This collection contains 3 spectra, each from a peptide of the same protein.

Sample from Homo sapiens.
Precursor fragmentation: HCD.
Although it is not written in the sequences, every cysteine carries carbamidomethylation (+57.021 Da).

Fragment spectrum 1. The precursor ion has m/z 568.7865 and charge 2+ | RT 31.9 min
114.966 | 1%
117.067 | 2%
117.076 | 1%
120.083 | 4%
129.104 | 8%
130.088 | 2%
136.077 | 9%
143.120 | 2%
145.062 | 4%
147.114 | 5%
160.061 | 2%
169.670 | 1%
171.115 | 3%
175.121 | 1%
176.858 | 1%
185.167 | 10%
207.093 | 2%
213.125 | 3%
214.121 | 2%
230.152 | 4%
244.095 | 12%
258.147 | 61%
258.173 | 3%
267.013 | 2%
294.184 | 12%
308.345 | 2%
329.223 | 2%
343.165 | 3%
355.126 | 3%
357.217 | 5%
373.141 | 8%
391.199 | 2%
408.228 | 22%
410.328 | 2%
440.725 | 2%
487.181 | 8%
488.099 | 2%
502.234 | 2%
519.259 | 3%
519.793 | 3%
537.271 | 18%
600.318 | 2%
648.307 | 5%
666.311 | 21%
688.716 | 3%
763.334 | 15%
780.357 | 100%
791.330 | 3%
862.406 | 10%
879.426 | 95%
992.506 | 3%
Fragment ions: a(2) 117.067; imm F 120.083; y(1)-H2O 129.104; y(1)-NH3 130.088; internal GI-CO 143.120; b(2) 145.062; y(1) 147.114; internal GI 171.115; internal VN 214.121; a(3) 230.152; internal NE 244.095; b(3) 258.147; y(2) 294.184; a(4) 329.223; internal VNE 343.165; internal NEE-H2O 355.126; b(4) 357.217; internal NEE 373.141; y(3)-NH3 391.199; y(3) 408.228; internal NEEN 487.181; y(4)-H2O 519.259; y(4) 537.271; y(5)-H2O 648.307; y(5) 666.311; y(6)-NH3 763.334; y(6) 780.357; y(7)-NH3 862.406; y(7) 879.426; y(8) 992.506
Candidate: SGIVNEENFK
ID confidence: very high

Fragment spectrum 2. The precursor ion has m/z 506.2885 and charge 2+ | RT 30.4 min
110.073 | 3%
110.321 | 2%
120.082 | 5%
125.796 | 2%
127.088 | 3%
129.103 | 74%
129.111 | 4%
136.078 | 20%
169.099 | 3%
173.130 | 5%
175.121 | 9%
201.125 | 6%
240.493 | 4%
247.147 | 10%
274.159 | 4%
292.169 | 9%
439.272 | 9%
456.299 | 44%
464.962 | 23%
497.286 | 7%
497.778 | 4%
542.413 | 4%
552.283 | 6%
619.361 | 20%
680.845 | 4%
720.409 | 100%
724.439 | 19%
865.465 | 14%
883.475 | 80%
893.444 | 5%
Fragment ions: imm Y 136.078; internal PA 169.099; y(1) 175.121; b(2)-H2O 274.159; b(2) 292.169; y(4)-NH3 439.272; y(4) 456.299; precursor-H2O^2 497.286; precursor-NH3^2 497.778; y(5) 619.361; y(6) 720.409; y(7)-H2O 865.465; y(7) 883.475
Candidate: KYTYPALR
ID confidence: very high

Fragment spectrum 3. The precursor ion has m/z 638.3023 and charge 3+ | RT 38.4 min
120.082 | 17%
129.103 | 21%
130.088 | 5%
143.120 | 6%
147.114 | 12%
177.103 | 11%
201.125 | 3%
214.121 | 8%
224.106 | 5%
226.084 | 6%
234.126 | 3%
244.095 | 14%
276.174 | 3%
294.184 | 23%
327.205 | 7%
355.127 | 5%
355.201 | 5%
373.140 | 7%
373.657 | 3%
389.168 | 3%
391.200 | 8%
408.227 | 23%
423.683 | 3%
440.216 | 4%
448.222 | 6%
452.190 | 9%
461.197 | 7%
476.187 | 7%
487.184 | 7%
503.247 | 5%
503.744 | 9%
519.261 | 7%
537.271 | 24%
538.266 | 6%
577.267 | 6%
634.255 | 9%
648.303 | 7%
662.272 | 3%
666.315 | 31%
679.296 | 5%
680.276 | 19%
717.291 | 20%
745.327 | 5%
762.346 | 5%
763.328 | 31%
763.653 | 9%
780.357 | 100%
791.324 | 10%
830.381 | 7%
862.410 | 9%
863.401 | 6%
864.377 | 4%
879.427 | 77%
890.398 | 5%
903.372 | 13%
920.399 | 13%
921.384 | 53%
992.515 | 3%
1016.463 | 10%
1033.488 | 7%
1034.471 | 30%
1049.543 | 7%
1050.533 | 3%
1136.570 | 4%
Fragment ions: imm F 120.082; y(1)-H2O 129.103; y(1)-NH3 130.088; y(1) 147.114; internal VN 214.121; internal NE-H2O 226.084; internal NE 244.095; b(2) 276.174; y(2) 294.184; internal IVN 327.205; internal NEE-H2O 355.127; internal PSGI 355.201; internal NEE 373.140; b(6)^2 389.168; b(3) 391.200; y(3) 408.227; b(7)-H2O^2 423.683; y(7)^2 440.216; b(8)-H2O^2 452.190; b(8)^2 461.197; internal NEEN 487.184; y(4)-H2O 519.261; y(4) 537.271; y(5)-H2O 648.303; b(5)-H2O 662.272; y(5) 666.315; b(5) 680.276; y(6)-H2O 762.346; y(6)-NH3 763.328; y(6) 780.357; y(7)-NH3 862.410; y(7) 879.427; b(8)-H2O 903.372; b(8) 921.384; y(8) 992.515; b(9)-H2O 1016.463; b(9) 1034.471; y(9) 1049.543; y(10) 1136.570
Candidate: FKN(+0.98)ECPSGIVNEENFK
ID confidence: very high

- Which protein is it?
  A-type potassium channel modulatory protein KCNIP2 (KCNIP2, Q9NS61).

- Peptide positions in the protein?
  FKNECPSGIVNEENFK (114-129), SGIVNEENFK (120-129), KYTYPALR (214-221).

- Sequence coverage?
  Residues covered: 24; residues in the protein: 270; coverage: 9%.